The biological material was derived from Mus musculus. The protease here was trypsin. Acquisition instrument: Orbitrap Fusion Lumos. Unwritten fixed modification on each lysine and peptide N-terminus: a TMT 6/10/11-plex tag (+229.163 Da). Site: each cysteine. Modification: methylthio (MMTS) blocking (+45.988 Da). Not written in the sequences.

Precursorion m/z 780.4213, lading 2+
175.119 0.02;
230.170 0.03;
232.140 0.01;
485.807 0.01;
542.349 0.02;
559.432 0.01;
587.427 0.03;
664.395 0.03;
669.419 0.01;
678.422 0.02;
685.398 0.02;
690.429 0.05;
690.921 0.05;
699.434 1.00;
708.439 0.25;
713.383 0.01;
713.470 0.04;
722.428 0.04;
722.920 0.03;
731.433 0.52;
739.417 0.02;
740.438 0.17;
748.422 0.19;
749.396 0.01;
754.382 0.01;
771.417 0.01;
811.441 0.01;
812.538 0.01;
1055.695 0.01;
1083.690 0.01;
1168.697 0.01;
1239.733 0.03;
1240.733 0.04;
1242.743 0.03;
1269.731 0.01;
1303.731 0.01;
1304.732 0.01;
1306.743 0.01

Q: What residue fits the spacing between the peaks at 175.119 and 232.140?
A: A difference of 57.021 is observed; it matches glycine (G), residue mass 57.021.

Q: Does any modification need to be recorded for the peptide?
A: The answer is yes: phosphorylation on S3 and oxidation on M8.

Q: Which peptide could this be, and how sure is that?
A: KGS(ph)VSALM(ox)GR (near certain, 99%)

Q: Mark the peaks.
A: 175.119 is y1; 230.170 is cleaved tag; 232.140 is y2; 485.807 is b6-H3PO4²⁺; 542.349 is b7-H3PO4²⁺; 559.432 is a1; 587.427 is b1; 685.398 is y7-CH4SO; 713.470 is b3-H3PO4; 731.433 is parent-H3PO4²⁺; 748.422 is parent-CH4SO²⁺; 749.396 is y7; 771.417 is parent-H2O²⁺; 811.441 is b3; 812.538 is b4-H3PO4; 1083.690 is b7-H3PO4